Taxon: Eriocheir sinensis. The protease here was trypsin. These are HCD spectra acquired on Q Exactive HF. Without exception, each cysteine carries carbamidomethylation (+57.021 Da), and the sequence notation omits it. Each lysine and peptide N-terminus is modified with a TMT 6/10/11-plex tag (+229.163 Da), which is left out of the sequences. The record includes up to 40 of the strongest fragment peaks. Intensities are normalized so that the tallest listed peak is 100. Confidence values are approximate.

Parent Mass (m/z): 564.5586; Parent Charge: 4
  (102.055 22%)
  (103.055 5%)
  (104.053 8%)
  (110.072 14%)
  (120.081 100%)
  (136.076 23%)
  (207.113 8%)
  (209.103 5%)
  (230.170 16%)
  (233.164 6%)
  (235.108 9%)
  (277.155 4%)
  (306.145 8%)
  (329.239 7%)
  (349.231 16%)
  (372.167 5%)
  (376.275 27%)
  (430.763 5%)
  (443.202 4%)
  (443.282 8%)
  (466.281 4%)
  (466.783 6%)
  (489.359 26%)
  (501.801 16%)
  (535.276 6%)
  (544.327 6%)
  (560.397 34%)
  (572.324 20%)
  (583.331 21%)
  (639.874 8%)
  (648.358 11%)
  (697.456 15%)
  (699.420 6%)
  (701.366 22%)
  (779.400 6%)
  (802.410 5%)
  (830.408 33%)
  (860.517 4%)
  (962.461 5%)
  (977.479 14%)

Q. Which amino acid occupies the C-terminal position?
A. Lysine, written K.

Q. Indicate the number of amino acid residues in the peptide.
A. The peptide is 15 residues long.

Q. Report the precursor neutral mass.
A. 2254.205 Da, which is the difference m/z − 1.00728 multiplied by 4.

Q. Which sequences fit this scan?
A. VNEEEFLYAAYHAIK (0.99)

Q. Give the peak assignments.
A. F immonium 120.081 | y3 560.397 | b5 830.408 | y1 376.275 | y2 489.359 | Y immonium 136.076 | E immonium 102.055 | b4 701.366 | y8²⁺ 583.331 | b3 572.324 | y4²⁺ 349.231 | intact tag 230.170 | y7²⁺ 501.801 | y4 697.456 | b6 977.479 | H immonium 110.072 | YA internal 235.108 | YA-CO internal 207.113 | b2 443.282 | YAA internal 306.145 | y9²⁺ 639.874 | b1 329.239 | a3 544.327 | HA internal 209.103 | a5 802.410 | AYH internal 372.167 | y5²⁺ 430.763 | AAYH internal 443.202 | y5 860.517 | LY internal 277.155 | y6²⁺ 466.281

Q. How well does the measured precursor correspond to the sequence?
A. m/z calculated: 564.5583. Resulting error: +0.6 ppm.

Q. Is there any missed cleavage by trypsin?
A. Zero missed sites.